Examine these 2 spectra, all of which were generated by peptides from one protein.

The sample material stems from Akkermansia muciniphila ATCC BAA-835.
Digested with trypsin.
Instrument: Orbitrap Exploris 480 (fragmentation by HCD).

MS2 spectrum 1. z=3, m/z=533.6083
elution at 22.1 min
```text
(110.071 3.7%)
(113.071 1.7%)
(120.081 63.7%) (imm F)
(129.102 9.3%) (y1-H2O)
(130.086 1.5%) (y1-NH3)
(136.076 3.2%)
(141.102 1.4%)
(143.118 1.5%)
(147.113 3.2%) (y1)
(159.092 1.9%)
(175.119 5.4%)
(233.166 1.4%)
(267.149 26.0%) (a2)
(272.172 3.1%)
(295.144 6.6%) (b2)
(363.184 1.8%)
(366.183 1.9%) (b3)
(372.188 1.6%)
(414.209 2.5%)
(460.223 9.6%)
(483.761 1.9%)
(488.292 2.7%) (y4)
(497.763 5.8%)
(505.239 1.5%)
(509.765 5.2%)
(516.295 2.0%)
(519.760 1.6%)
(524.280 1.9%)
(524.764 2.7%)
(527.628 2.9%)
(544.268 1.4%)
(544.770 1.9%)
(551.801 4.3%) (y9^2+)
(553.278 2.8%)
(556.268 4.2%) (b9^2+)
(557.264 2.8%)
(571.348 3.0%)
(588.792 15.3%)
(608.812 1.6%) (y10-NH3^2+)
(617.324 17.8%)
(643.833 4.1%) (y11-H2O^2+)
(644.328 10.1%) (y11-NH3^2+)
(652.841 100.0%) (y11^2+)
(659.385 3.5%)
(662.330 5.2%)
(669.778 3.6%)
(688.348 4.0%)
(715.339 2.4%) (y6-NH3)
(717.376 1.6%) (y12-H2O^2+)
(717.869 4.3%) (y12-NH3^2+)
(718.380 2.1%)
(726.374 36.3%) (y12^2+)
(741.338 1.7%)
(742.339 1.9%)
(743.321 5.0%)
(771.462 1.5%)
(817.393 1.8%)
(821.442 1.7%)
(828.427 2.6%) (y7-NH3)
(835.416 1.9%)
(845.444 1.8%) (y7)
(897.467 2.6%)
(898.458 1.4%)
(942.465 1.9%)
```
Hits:
1) FFAMTRLDENRAK | 99%

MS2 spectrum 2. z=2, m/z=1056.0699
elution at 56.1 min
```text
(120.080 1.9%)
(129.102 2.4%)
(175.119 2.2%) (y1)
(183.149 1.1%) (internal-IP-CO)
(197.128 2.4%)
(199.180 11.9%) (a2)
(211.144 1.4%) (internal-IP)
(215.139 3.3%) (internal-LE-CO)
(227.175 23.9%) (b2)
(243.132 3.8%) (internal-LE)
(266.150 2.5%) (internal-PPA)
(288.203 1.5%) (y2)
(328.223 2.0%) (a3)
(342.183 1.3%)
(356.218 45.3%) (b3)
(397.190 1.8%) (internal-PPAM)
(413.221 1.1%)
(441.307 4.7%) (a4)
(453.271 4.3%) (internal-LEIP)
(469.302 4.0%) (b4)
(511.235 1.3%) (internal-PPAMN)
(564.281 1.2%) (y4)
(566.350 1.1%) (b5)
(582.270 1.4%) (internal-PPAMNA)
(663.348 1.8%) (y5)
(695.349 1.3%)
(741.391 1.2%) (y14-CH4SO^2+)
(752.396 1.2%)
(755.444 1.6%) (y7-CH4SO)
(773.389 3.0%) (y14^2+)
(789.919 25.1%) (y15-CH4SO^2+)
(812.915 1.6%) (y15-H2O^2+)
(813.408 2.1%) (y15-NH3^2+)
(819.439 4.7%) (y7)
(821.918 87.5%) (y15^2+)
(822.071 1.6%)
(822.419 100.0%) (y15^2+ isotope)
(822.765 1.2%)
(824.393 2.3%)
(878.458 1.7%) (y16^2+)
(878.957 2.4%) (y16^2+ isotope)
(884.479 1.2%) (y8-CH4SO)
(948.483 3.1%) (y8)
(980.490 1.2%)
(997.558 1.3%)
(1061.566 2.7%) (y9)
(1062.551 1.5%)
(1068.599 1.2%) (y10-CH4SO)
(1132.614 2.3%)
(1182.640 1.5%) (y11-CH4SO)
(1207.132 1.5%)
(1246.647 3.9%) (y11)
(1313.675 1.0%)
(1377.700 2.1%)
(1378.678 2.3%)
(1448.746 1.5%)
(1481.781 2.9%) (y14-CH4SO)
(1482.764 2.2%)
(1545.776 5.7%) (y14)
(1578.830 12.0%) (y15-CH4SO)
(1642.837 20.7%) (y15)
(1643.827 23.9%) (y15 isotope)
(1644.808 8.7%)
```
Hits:
1) LLEIPPAMNALEGVVM(ox)ELR | 99%

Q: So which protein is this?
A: Malate dehydrogenase (mdh, B2UKY5).

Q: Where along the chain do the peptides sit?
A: LLEIPPAMNALEGVVMELR (40-58), FFAMTRLDENRAK (152-164).

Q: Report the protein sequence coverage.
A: A total of 32 of 329 residues (10%).